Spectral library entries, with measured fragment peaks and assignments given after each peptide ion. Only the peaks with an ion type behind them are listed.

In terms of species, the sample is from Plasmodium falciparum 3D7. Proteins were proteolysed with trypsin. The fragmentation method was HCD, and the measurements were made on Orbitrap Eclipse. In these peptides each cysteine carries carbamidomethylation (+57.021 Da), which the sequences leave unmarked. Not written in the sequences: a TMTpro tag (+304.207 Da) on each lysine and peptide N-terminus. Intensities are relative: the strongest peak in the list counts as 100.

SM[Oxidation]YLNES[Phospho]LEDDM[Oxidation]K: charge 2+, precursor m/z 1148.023
[305.215,100.0%] [cleaved tag]
[364.252,24.8%] [a1]
[392.247,92.0%] [b1]
[451.320,86.7%] [y1]
[475.284,43.3%] [b2-CH4SO]
[534.358,81.9%] [y2-CH4SO]
[539.283,23.6%] [b2]
[598.356,24.7%] [y2]
[638.348,53.5%] [b3-CH4SO]
[649.385,42.7%] [y3-CH4SO]
[674.352,21.1%] [a3]
[702.347,28.3%] [b3]
[713.384,14.4%] [y3]
[751.432,48.7%] [b4-CH4SO]
[764.413,22.8%] [y4-CH4SO]
[815.431,18.6%] [b4]
[865.475,38.1%] [b5-CH4SO]
[893.452,20.2%] [y5-CH4SO]
[929.473,17.0%] [b5]
[994.519,23.5%] [b6-CH4SO]
[1006.536,17.6%] [y6-CH4SO]
[1058.522,19.4%] [b6]
Reliability: 99%

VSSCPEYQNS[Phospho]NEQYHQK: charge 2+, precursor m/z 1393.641
[110.071,21.7%] [immonium H]
[227.103,13.1%] [internal PE]
[266.125,11.5%] [internal HQ]
[301.130,8.9%] [internal YH]
[305.215,70.4%] [cleaved tag]
[376.289,54.9%] [a1]
[387.134,7.2%] [internal CPE]
[390.166,8.0%] [internal PEY]
[404.284,100.0%] [b1]
[429.188,8.0%] [internal QYH]
[451.321,57.3%] [y1]
[491.316,33.9%] [b2]
[518.226,9.5%] [internal PEYQ]
[550.353,10.0%] [a3]
[560.337,10.9%] [b3-H2O]
[561.370,7.3%] [y2-H2O]
[562.353,20.5%] [y2-NH3]
[578.348,25.0%] [b3]
[579.380,58.1%] [y2]
[632.268,6.6%] [internal PEYQN]
[710.384,42.2%] [a4]
[716.439,60.3%] [y3]
[720.369,11.6%] [b4-H2O]
[738.379,49.0%] [b4]
[879.502,20.8%] [y4]
[936.481,7.8%] [a6]
[964.474,25.5%] [b6]
[990.540,8.7%] [y5-NH3]
[1127.537,10.1%] [b7]
[1319.668,6.5%] [y8-H3PO4]
[1320.668,7.8%] [y8-H3PO4 iso1]
Reliability: 99%

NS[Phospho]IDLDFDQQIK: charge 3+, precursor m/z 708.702
[120.081,36.5%] [immonium F]
[201.123,7.5%] [internal ID-CO]
[229.118,10.0%] [internal ID]
[235.108,18.2%] [internal DF-CO]
[244.093,11.4%] [internal DQ]
[263.103,13.1%] [internal DF]
[305.215,10.3%] [cleaved tag]
[344.145,6.5%] [internal DLD]
[378.130,5.4%] [internal DFD]
[391.161,4.1%] [internal FDQ]
[419.258,16.2%] [b1]
[451.321,100.0%] [y1]
[488.280,20.7%] [b2-H3PO4]
[564.405,52.9%] [y2]
[601.364,27.0%] [b3-H3PO4]
[675.438,9.4%] [y3-NH3]
[692.463,11.7%] [y3]
[716.391,42.1%] [b4-H3PO4]
[803.496,6.6%] [y4-NH3]
[814.368,27.0%] [b4]
[829.475,9.9%] [b5-H3PO4]
[927.452,5.5%] [b5]
[944.501,30.0%] [b6-H3PO4]
[1042.478,20.9%] [b6]
[1206.595,8.1%] [b8-H3PO4]
[1304.571,4.0%] [b8]
Reliability: 99%

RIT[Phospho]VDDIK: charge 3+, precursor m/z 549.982
[231.161,44.3%] [b1++]
[305.214,29.1%] [cleaved tag]
[329.222,100.0%] [b3-H3PO4++]
[378.756,18.2%] [b4-H3PO4++]
[436.270,40.2%] [b5-H3PO4++]
[451.320,85.9%] [y1]
[461.315,12.8%] [b1]
[493.783,73.1%] [b6-H3PO4++]
[517.323,81.7%] [parent-H3PO4+++]
[564.404,44.9%] [y2]
[679.431,29.0%] [y3]
[794.458,21.4%] [y4]
[871.531,12.5%] [b5-H3PO4]
[893.525,12.6%] [y5]
[986.557,34.9%] [b6-H3PO4]
Reliability: 99%